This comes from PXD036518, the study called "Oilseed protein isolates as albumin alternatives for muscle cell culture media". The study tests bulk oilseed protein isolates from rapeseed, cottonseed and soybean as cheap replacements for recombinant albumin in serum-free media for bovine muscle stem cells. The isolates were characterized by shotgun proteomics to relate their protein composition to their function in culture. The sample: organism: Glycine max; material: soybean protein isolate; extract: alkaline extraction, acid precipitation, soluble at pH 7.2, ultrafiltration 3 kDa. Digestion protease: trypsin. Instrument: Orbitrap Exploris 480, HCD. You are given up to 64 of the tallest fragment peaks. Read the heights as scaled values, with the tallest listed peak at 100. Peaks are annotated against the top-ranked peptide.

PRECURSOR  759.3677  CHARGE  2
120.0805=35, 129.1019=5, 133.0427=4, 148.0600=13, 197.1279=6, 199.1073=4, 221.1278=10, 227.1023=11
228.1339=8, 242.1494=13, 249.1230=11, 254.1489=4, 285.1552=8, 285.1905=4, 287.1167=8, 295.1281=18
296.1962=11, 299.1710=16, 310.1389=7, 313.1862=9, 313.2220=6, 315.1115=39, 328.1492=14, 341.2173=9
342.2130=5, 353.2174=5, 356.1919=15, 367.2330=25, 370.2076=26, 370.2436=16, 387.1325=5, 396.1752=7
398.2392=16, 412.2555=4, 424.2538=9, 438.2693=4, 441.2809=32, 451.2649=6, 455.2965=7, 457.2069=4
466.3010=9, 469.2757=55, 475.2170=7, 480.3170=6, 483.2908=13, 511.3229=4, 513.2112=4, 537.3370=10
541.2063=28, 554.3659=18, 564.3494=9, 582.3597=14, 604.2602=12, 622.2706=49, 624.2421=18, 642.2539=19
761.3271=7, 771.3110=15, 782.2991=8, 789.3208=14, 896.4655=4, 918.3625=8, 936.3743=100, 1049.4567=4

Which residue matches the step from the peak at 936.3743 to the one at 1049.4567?
Observed 113.0824, residue mass 113.0841, matched to leucine or isoleucine (L/I).

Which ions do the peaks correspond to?
936.3743 y(8), 469.2757 b(6), 622.2706 y(5), 315.1115 internal-PGC[Carbamidomethyl], 120.0805 immonium F, 441.2809 a(6), 541.2063 internal-PGC[Carbamidomethyl]PE, 642.2539 internal-PGC[Carbamidomethyl]PET, 554.3659 a(7), 295.1281 y(2), 398.2392 b(5), 370.2436 a(5), 299.1710 b(4), 328.1492 internal-PET, 582.3597 b(7), 242.1494 b(3), 148.0600 y(1), 604.2602 y(5)-H2O, 249.1230 internal-TF, 227.1023 internal-PE, 221.1278 internal-TF-CO, 564.3494 b(7)-H2O, 341.2173 internal-ALGV, 782.2991 y(6), 918.3625 y(8)-H2O, 228.1339 internal-GVA, 310.1389 internal-PET-H2O, 396.1752 y(3), 475.2170 internal-PETF, 451.2649 b(6)-H2O, 387.1325 internal-C[Carbamidomethyl]PE, 133.0427 immonium C(cam), 199.1073 internal-PE-CO, 1049.4567 y(9), 896.4655 b(10)

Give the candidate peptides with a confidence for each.
1. GALGVAIPGC[Carbamidomethyl]PETFE	0.99

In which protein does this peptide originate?
Glycinin G4 (GY4, P02858, Glycine max), residues 99 to 113.